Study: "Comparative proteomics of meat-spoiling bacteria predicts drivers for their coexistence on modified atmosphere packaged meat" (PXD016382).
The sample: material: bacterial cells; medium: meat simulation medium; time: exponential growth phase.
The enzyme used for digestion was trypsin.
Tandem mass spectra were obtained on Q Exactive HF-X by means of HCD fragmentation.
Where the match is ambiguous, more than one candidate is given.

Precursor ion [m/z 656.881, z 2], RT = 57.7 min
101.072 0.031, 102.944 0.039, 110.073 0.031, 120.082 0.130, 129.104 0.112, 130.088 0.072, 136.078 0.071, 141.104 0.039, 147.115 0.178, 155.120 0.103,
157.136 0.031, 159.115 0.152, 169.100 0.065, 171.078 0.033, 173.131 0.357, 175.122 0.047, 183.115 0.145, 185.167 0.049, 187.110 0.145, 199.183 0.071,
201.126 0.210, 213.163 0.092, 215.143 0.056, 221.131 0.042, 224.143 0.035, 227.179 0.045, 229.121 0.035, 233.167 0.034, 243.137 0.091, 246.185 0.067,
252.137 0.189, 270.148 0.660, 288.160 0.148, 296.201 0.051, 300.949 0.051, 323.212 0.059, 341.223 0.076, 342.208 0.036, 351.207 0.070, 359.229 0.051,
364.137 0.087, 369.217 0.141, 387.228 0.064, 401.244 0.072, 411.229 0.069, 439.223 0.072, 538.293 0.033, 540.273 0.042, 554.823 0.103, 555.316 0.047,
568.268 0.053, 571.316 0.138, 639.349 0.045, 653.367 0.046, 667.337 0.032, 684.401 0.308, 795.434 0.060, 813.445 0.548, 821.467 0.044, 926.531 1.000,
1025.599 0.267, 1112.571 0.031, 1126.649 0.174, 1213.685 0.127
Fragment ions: 147.12 is y(1), 246.19 is y(2), 571.32 is y(5), 684.40 is y(6), 813.45 is y(7), 926.53 is y(8), 1025.60 is y(9), 1126.65 is y(10), 1213.69 is y(11), 187.11 is b(2), 288.16 is b(3), 387.23 is b(4), 129.10 is y(1)-H2O, 130.09 is y(1)-NH3, 795.43 is y(7)-H2O, 554.82 is y(10)-H2O++, 555.32 is y(10)-NH3++, 169.10 is b(2)-H2O, 270.15 is b(3)-H2O, 369.22 is b(4)-H2O, 159.12 is a(2), 173.13 is int(TV-CO), 183.12 is int(TV-H2O), 185.17 is int(VL-CO), 201.13 is int(TV), 213.16 is int(VL), 215.14 is int(LE-CO), 229.12 is int(DL), 243.14 is int(LE), 342.21 is int(VLE), 401.24 is int(STVL), 439.22 is int(LN[Ammonia-loss]DL)
Best candidate: VSTVLELN[Ammonia-loss]DLVK, fair, 70%
Measured neutral mass: 1311.747 Da